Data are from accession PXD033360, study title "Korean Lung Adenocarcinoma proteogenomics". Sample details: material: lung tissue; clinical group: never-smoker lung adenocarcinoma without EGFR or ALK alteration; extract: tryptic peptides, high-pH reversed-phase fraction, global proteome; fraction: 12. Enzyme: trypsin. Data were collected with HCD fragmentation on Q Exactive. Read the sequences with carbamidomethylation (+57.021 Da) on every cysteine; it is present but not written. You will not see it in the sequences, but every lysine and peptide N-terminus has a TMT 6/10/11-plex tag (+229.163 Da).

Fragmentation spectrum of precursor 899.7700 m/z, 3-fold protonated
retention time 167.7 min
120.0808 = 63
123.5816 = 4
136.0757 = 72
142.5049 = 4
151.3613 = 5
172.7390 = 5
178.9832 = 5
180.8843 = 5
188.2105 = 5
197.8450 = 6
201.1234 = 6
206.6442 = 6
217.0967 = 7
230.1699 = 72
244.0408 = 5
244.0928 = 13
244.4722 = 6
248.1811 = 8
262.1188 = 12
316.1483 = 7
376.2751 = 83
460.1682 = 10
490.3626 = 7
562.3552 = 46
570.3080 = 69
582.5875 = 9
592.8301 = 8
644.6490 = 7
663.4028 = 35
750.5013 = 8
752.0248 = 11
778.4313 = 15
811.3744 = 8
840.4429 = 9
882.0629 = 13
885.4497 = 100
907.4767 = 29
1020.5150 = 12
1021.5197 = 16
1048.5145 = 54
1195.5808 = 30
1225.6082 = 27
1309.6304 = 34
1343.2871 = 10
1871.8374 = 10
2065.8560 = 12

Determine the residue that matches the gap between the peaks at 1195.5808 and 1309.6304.
gap=114.0496; residue=asparagine (N); residue mass=114.0429

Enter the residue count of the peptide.
19 residues.

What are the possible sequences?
{"PGADLSDYFNYGFNEDTWK": "very high"}

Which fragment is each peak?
{"120.08": "imm. F", "136.08": "imm. Y", "201.12": "int LS", "230.17": "whole tag", "244.09": "int NE", "262.12": "int FN", "316.15": "int DLS", "376.28": "y1", "460.17": "int NEDT", "562.36": "y2", "570.31": "b4", "663.40": "y3", "778.43": "y4", "885.45": "b7", "907.48": "y5", "1020.52": "a8", "1021.52": "y6", "1048.51": "b8", "1195.58": "b9", "1225.61": "y8", "1309.63": "b10"}

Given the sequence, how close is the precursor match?
The error is +3.0 ppm relative to the theoretical m/z of 899.7673.

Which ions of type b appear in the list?
b4, b7, b8, b9 and b10.

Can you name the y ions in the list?
y1, y2, y3, y4, y5, y6 and y8.